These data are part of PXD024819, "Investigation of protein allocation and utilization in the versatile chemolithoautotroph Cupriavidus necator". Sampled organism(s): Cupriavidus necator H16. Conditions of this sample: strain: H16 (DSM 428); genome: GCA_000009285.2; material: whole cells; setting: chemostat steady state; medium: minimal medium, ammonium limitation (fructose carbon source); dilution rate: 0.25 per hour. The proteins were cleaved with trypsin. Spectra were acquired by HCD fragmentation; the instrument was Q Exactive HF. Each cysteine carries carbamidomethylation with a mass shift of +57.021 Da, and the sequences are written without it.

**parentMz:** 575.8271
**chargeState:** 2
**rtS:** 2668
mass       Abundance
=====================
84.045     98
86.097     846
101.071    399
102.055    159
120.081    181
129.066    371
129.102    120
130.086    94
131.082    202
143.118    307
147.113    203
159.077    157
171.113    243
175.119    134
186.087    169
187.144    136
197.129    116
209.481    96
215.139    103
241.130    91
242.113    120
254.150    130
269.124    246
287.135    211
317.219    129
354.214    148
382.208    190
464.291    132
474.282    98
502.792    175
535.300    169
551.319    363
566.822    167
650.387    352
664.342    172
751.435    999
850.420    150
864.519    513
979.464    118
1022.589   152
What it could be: {"GAGTLTVSFGIK": "confident, 99%"}
Elemental formula: C52H87N13O16; Calculated mass: 1149.6394 Da; Error: +0.2 ppm; Intensity explained: 82%; Order not shown by the fragments: G1-A2, G10-I11
What each peak is: 86.097 is immonium L/I | 101.071 is a2 | 120.081 is immonium F | 129.066 is b2 | 129.102 is y1-H2O | 130.086 is y1-NH3 | 131.082 is internal GT-CO | 143.118 is internal GI-CO | 147.113 is y1 | 159.077 is internal GT | 171.113 is internal GI | 186.087 is b3 | 187.144 is internal TL-CO | 197.129 is internal TL-H2O | 215.139 is internal TL | 269.124 is b4-H2O | 287.135 is b4 | 317.219 is y3 | 382.208 is b5-H2O | 464.291 is y4 | 474.282 is y9-H2O²⁺ | 502.792 is y10-H2O²⁺ | 551.319 is y5 | 566.822 is p-H2O²⁺ | 650.387 is y6 | 751.435 is y7 | 864.519 is y8 | 1022.589 is y10